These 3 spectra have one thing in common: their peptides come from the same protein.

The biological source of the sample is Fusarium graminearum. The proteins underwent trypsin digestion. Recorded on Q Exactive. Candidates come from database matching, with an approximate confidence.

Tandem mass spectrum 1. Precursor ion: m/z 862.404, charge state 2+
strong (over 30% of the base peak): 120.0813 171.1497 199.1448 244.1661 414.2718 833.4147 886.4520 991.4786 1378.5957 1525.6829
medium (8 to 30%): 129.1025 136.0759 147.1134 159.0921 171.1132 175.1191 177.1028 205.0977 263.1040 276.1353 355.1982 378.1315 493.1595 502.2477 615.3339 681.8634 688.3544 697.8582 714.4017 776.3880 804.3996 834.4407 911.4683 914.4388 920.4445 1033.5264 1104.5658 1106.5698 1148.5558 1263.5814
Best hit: VVFDDDFGDVIEEPK (0.99)
Peak annotations: 147.1134: y1 | 244.1661: y2 | 502.2477: y4 | 615.3339: y5 | 714.4017: y6 | 886.4520: y8 | 1033.5264: y9 | 1148.5558: y10 | 1263.5814: y11 | 1378.5957: y12 | 1525.6829: y13 | 199.1448: b2 | 129.1025: y1-H2O | 355.1982: y3-H2O | 171.1497: a2 | 177.1028: int FG-CO | 205.0977: int FG | 263.1040: int FD | 378.1315: int FDD | 493.1595: int FDDD | 120.0813: immonium F

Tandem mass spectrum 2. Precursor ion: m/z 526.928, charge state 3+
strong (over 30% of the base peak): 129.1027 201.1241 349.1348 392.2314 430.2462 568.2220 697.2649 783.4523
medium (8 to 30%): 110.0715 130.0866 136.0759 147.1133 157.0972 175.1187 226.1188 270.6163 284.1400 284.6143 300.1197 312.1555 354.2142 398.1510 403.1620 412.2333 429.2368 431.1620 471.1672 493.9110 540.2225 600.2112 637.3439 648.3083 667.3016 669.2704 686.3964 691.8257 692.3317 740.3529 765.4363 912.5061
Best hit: VPSDMHEPGAKPWK (0.99)
Peak annotations: 147.1133: y1 | 430.2462: y3 | 686.3964: y6 | 783.4523: y7 | 392.2314: y7++ | 912.5061: y8 | 648.3083: y11++ | 691.8257: y12++ | 740.3529: y13++ | 493.9110: y13+++ | 129.1027: y1-H2O | 130.0866: y1-NH3 | 412.2333: y3-H2O | 226.1188: int PGA | 300.1197: int PSD | 354.2142: int PGAK | 398.1510: int MHE | 431.1620: int PSDM | 471.1672: int SDMH | 568.2220: int PSDMH | 637.3439: int PGAKPW | 697.2649: int PSDMHE | 110.0715: immonium H | 692.3317: y12++ isotope

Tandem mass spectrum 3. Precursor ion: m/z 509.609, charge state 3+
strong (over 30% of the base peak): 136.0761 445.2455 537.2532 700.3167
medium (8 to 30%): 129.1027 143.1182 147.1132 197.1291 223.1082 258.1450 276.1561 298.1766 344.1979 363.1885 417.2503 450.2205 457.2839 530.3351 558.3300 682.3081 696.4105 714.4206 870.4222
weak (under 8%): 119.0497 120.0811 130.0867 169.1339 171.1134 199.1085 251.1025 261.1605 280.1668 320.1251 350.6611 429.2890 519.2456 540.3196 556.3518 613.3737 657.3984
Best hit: TPVFIVGIYSSSEK (0.99)
Peak annotations: 147.1132: y1 | 276.1561: y2 | 363.1885: y3 | 450.2205: y4 | 537.2532: y5 | 700.3167: y6 | 350.6611: y6++ | 870.4222: y8 | 199.1085: b2 | 298.1766: b3 | 445.2455: b4 | 558.3300: b5 | 657.3984: b6 | 714.4206: b7 | 129.1027: y1-H2O | 130.0867: y1-NH3 | 258.1450: y2-H2O | 519.2456: y5-H2O | 682.3081: y6-H2O | 280.1668: b3-H2O | 540.3196: b5-H2O | 696.4105: b7-H2O | 171.1134: a2 | 417.2503: a4 | 530.3351: a5 | 169.1339: int PV-CO | 197.1291: int PV | 223.1082: int YS-CO | 251.1025: int YS | 261.1605: int FI | 344.1979: int PVF | 457.2839: int PVFI | 556.3518: int PVFIV | 613.3737: int PVFIVG | 120.0811: immonium F | 136.0761: immonium Y

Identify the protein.
Large ribosomal subunit protein mL44 (FUG_LOCUS511907, A0A2H3HRB0, Gibberella zeae).

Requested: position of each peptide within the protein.
VVFDDDFGDVIEEPK (210-224), TPVFIVGIYSSSEK (312-325), VPSDMHEPGAKPWK (360-373).

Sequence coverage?
43/383 residues (11%).